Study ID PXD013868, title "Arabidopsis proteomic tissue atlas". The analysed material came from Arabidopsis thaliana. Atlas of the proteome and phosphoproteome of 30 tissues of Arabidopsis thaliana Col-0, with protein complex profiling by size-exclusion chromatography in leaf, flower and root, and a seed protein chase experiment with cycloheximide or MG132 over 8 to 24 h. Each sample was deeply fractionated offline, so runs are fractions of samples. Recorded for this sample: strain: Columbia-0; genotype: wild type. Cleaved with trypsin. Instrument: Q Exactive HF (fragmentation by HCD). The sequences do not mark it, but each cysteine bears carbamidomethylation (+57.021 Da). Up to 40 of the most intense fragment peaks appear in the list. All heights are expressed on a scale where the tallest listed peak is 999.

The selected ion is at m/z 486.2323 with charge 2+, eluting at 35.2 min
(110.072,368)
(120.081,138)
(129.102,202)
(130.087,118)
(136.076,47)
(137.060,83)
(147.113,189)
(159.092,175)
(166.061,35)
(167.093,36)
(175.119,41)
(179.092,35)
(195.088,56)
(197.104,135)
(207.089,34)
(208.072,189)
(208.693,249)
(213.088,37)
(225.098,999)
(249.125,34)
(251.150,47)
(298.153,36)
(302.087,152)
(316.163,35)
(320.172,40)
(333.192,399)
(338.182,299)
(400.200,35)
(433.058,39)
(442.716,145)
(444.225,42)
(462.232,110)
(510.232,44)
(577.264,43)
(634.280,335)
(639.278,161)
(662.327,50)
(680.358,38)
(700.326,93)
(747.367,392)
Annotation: 147.113 [y1 +K]; 333.192 [y2 +W]; 462.232 [y3 +E]; 577.264 [y4 +N[+0.9840]]; 634.280 [y5 +G]; 747.367 [y6 +L]; 442.716 [y7++ +H]; 225.098 [b2 +SH]; 338.182 [b3 +L]; 510.232 [b5 +GN[+0.9840]]; 639.278 [b6 +E]; 129.102 [y1-H2O]; 130.087 [y1-NH3]; 316.163 [y2-NH3]; 444.225 [y3-H2O]; 207.089 [b2-H2O]; 320.172 [b3-H2O]; 197.104 [a2]; 251.150 [HL internal]; 110.072 [immonium H]; 159.092 [immonium W]
Sequence: SHLGN[+0.9840]EWK
Probability: 99%
PTMs: deamidation on N5
Molecular formula: C43H62N12O14
Monoisotopic mass: 970.4508 Da
Precursor error: -0.8 ppm
Bond coverage: 7 of 7
From protein: Small ribosomal subunit protein uS12y (RPS23B, P49201)
Position in protein: 30-37
Species: Arabidopsis thaliana
Neutral mass: 970.450 Da
Order not shown by the fragments: none